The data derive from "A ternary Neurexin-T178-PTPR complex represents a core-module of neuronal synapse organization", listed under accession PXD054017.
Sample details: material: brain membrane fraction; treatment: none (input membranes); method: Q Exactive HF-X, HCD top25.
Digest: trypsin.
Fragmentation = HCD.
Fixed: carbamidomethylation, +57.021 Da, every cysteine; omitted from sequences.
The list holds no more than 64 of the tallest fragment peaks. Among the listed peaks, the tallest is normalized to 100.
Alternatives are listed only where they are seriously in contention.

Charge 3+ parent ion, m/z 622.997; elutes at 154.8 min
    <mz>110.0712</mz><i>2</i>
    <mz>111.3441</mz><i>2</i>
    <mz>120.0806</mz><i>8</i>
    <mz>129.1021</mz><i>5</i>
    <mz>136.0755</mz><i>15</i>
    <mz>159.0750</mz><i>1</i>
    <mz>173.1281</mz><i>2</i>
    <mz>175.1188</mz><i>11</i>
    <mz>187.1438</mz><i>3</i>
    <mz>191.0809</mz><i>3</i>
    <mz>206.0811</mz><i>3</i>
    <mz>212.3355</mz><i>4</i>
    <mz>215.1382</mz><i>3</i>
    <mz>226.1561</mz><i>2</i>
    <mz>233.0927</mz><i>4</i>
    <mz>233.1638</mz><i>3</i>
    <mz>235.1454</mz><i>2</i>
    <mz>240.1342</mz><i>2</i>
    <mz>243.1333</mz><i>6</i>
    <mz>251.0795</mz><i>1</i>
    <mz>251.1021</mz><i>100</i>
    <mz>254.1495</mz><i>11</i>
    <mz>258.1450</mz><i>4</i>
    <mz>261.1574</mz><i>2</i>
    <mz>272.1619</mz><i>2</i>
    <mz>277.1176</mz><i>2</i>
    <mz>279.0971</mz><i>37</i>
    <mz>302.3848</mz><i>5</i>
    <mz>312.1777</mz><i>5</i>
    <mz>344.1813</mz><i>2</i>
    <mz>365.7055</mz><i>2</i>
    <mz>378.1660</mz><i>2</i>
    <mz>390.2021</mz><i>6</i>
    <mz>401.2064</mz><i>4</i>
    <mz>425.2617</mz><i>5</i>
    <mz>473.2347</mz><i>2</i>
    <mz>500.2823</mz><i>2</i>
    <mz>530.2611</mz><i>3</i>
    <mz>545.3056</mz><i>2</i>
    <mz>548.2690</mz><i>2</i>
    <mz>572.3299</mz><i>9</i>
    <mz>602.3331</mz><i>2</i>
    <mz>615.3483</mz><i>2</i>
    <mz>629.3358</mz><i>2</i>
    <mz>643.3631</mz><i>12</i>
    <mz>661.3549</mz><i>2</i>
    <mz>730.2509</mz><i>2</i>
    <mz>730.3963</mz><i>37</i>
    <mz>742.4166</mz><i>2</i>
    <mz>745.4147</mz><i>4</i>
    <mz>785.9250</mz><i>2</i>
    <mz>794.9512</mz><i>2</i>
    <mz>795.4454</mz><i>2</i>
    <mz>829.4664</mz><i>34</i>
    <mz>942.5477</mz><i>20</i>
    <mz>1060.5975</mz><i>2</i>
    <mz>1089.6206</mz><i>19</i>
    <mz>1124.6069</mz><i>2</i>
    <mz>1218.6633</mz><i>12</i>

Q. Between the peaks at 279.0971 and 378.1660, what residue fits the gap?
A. gap=99.0689; residue=valine (V); residue mass=99.0684

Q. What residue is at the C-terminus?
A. Arginine, i.e. R.

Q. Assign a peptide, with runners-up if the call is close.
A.
- DYVGTLEFLVSAFLHR, 0.99

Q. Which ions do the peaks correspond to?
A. 175.1188: y1 +R; 312.1777: y2 +H; 425.2617: y3 +L; 572.3299: y4 +F; 643.3631: y5 +A; 730.3963: y6 +S; 365.7055: y6(2+); 829.4664: y7 +V; 942.5477: y8 +L; 1089.6206: y9 +F; 1218.6633: y10 +E; 745.4147: y13(2+) +GTL; 794.9512: y14(2+) +V; 279.0971: b2 +DY; 378.1660: b3 +V; 251.1021: a2; 159.0750: int. GT; 187.1438: int. TL-CO; 215.1382: int. TL; 233.1638: int. FL-CO; 240.1342: int. VGT-H2O; 243.1333: int. LE; 254.1495: int. GTL-H2O; 258.1450: int. VGT; 261.1574: int. FL; 272.1619: int. GTL; 277.1176: int. EF; 344.1813: int. TLE; 390.2021: int. LEF; 401.2064: int. GTLE; 110.0712: H immonium; 120.0806: F immonium; 136.0755: Y immonium; 795.4454: y14(2+) iso1